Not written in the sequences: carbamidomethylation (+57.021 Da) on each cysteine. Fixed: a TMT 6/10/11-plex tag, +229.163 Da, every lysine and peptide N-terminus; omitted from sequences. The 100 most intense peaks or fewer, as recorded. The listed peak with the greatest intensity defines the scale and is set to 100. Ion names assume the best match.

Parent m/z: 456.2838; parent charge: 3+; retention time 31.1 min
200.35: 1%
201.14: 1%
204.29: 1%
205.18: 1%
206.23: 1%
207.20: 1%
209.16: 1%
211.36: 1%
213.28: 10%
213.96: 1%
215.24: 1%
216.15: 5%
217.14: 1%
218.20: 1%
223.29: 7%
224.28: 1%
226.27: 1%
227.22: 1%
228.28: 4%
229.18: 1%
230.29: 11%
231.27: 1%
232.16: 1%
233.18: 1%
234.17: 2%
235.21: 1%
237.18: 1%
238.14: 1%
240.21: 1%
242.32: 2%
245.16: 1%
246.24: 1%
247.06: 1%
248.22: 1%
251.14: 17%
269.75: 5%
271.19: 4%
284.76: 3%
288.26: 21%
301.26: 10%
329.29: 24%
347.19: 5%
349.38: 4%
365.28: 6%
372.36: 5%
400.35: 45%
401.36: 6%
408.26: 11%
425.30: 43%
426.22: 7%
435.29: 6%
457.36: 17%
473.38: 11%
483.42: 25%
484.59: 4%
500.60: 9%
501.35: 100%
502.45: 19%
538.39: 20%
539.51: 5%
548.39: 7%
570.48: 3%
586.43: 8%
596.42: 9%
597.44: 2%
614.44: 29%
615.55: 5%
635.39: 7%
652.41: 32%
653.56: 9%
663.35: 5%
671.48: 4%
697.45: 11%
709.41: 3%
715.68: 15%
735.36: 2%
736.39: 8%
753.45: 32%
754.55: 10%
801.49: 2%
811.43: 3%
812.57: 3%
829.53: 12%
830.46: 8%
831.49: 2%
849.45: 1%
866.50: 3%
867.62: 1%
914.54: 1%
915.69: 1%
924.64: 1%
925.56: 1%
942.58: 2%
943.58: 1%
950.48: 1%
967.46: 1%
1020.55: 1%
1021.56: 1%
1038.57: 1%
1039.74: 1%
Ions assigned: y3++ (213.28), y4++ (269.75), y2-NH3 (271.19), y2 (288.26), a1 (301.26), b1 (329.29), b5-H2O++ (349.38), a2 (372.36), b2 (400.35), b2 13C (401.36), y3-NH3 (408.26), y3 (425.30), y3 13C (426.22), a3 (473.38), b3-H2O (483.42), b3-H2O 13C (484.59), b3 (501.35), b3 13C (502.45), y4 (538.39), y4 13C (539.51), a4 (586.43), b4-H2O (596.42), b4-H2O 13C (597.44), b4 (614.44), b4 13C (615.55), y5-NH3 (635.39), y5 (652.41), y5 13C (653.56), b5-H2O (697.45), y6 (753.45), y6 13C (754.55), b6 (829.53), y7 (866.50), y7 13C (867.62)
First choice: VATITNIHLR
Reliability: 0.99
Other possibilities: n/a
PTMs: only the fixed ones | Elemental formula: C58[13C]4H108N17[15N]O16 | Calculated monoisotopic mass: 1365.8295 Da | Cleavages seen: 8 of 9 | Measured neutral mass: 1365.830 Da

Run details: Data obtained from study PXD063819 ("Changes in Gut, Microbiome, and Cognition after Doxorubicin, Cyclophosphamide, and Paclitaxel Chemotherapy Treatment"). The sample under study is from Mus musculus. The digestion used trypsin. Spectra were acquired on Orbitrap Eclipse. Fragment tolerance: 0.5 m/z.